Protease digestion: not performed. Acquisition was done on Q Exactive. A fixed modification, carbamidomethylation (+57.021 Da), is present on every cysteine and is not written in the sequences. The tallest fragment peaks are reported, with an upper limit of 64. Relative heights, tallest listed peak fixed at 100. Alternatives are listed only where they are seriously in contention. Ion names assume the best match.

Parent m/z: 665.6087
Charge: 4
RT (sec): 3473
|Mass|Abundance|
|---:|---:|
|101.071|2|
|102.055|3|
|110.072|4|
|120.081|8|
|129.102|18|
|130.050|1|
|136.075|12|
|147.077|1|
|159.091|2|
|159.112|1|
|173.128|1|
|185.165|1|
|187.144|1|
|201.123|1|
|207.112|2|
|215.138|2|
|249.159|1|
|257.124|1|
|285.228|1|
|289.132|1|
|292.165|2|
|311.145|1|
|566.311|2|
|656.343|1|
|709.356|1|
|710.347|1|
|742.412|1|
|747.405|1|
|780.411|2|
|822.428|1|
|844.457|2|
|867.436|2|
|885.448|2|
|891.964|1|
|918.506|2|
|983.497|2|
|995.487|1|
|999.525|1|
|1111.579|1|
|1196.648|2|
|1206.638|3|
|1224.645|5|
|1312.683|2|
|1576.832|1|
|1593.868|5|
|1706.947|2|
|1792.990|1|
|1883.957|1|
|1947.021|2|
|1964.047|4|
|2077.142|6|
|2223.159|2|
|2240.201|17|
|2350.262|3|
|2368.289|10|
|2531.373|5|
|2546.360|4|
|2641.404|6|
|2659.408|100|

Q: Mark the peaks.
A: 101.071 a2; 102.055 immonium E; 120.081 immonium F; 136.075 immonium Y; 159.091 immonium W; 566.311 y4; 747.405 y17(3+); 780.411 y6; 844.457 y19(3+); 867.436 y7; 918.506 y14(2+); 995.487 y8; 1111.579 y17-H2O(2+); 1576.832 y12-NH3; 1593.868 y12; 1706.947 y13; 1792.990 b14; 1947.021 y15-NH3; 1964.047 y15; 2077.142 y16; 2223.159 y17-NH3; 2240.201 y17; 2350.262 y18-H2O; 2368.289 y18; 2531.373 y19; 2659.408 precursor

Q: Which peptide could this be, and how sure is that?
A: GAYKYIQELWRKKQSDVMRFL
How sure: 99%

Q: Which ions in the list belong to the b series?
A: b14.

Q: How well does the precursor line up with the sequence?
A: The theoretical m/z is 665.6099, which gives an error of -1.8 ppm.